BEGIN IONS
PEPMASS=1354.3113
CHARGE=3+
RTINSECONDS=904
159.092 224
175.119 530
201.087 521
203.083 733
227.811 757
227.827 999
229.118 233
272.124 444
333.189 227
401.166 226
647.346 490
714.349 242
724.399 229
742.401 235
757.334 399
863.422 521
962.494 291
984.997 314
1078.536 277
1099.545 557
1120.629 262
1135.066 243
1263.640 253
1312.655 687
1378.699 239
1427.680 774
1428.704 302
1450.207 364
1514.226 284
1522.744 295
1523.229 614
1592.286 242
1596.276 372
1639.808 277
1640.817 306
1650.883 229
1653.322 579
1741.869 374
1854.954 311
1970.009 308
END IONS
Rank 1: EAAEAGDLLFGTMDSWVLWNLTGGVN(deam)GGVHVTDVTNASR
Certainty: 90%
Other possibilities: none
Calculated monoisotopic mass: 4059.9273 Da; Precursor mass error: -3.7 ppm; Order not fixed by the main ion series: E1-A2, A5-L8, G11-W19, G23-V25, G27-V29, T32-D33, V34-N36, A37-S38
Marked peaks: 175.119 -> y1 | 333.189 -> y3 | 647.346 -> y6 | 863.422 -> y8 | 962.494 -> y9 | 1099.545 -> y10 | 1312.655 -> y13 | 1427.680 -> y14 | 714.349 -> y14^2 | 1640.817 -> y17 | 1741.869 -> y18 | 1854.954 -> y19 | 984.997 -> y20^2 | 1522.744 -> y29^2 | 1596.276 -> y30^2 | 201.087 -> b2 | 272.124 -> b3 | 401.166 -> b4 | 757.334 -> b8 | 1514.226 -> y29-NH3^2 | 229.118 -> int. DL | 159.092 -> imm. W

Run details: The sample: material: bacterial colonies isolated from retail chicken meat; medium: selective agar, microaerobic, 37 °C; extract: whole-cell lysate, in-gel trypsin digest. Digestion: trypsin. The data come from Orbitrap Exploris 240.